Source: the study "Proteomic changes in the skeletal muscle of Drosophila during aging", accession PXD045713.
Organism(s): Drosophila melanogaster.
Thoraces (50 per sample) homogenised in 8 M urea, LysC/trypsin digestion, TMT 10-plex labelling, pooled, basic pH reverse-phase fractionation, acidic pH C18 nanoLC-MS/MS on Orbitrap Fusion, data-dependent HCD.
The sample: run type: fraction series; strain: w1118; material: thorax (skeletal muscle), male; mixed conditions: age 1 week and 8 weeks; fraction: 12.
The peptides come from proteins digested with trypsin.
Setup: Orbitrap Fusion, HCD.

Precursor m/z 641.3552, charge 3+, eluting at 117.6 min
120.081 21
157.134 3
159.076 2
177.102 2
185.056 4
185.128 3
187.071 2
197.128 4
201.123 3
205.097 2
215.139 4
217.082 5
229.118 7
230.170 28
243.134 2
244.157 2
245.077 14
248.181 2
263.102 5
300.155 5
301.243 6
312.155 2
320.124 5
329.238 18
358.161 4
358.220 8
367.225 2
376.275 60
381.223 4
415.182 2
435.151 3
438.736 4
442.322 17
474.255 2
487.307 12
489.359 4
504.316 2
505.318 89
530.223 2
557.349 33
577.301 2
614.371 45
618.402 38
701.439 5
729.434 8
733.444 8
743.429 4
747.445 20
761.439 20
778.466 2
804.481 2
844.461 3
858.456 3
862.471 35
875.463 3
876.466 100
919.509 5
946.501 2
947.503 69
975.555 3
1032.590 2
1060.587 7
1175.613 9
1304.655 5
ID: (tmt)-VIDGFDALDELEK(tmt) [99%]
PTMs: a TMT 6/10/11-plex tag on the N-terminus and a TMT 6/10/11-plex tag on K13
Chemical formula: C81[13C]8H142N16[15N]2O28
Calculated mass: 1921.0450 Da
Mass error: -0.6 ppm
Intensity explained: 93%
Cleavages seen: 12 of 12
Measured neutral mass: 1921.044 Da
Fragment matches:
imm(F)	120.081
internal AL-CO	157.134
internal DA-CO	159.076
internal GF-CO	177.102
internal AL	185.128
internal DA	187.071
internal ID-CO	201.123
internal GF	205.097
internal EL-CO	215.139
internal DE-CO	217.082
internal ID	229.118
tag ion	230.170
internal EL	243.134
y2-H2O 2+	244.157
internal DE	245.077
internal FD	263.102
internal DAL	300.155
a1	301.243
internal DGF	320.124
b1	329.238
internal LDE	358.161
y1	376.275
internal DALD	415.182
internal DGFD	435.151
b2	442.322
y2-H2O	487.307
y2	505.318
b3	557.349
b4	614.371
y3	618.402
y4-H2O	729.434
a5	733.444
b5-H2O	743.429
y4	747.445
b5	761.439
y5-H2O	844.461
b6-H2O	858.456
y5	862.471
b6	876.466
a7	919.509
b7	947.503
y6	975.555
a8	1032.590
b8	1060.587
b9	1175.613
b10	1304.655